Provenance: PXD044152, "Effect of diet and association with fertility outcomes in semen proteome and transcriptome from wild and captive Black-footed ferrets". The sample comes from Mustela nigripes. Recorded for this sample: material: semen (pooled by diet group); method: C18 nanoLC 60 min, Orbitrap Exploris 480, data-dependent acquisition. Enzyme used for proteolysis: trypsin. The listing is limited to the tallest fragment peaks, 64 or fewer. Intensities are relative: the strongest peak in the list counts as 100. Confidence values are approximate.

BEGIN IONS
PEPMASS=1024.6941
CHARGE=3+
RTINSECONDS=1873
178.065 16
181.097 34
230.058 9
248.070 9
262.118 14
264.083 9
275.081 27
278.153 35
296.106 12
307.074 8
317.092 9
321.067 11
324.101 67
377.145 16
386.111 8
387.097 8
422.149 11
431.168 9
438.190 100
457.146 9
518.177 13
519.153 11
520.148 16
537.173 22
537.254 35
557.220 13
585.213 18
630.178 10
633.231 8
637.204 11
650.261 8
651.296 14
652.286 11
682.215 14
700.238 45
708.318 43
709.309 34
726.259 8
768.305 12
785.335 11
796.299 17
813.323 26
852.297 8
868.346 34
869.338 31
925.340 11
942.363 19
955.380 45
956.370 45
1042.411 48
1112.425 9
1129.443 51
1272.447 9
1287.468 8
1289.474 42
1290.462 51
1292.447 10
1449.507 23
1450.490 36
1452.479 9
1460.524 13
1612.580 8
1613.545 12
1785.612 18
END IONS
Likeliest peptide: YC(+57.02)NFDIEC(+57.02)N(+0.98)AGDYC(+57.02)C(+57.02)SSSC(+57.02)GNVC(+57.02)MK [55%]; or YC(+57.02)NFDIEC(+57.02)NAGDYC(+57.02)C(+57.02)SSSC(+57.02)GNVC(+57.02)MK with an M+1 precursor [5%]
Precursor neutral mass: 3071.060 Da
Fragment annotation (best match): 230.058 (C(+57.02)S-H2O internal); 248.070 (C(+57.02)S internal); 262.118 (NF internal); 275.081 (C(+57.02)N internal); 278.153 (y2); 296.106 (a2); 321.067 (C(+57.02)C(+57.02) internal); 324.101 (b2); 377.145 (NFD internal); 422.149 (C(+57.02)NF internal); 431.168 (C(+57.02)GNV internal); 537.173 (C(+57.02)NFD internal); 537.254 (y4); 557.220 (a4); 585.213 (b4); 651.296 (y5); 700.238 (b5); 708.318 (y6); 796.299 (b6-NH3); 813.323 (b6); 868.346 (y7); 925.340 (b7-NH3); 942.363 (b7); 955.380 (y8); 1042.411 (y9); 1112.425 (y10-NH3); 1129.443 (y10); 1272.447 (y11-NH3); 1289.474 (y11); 1449.507 (y12); 1612.580 (y13)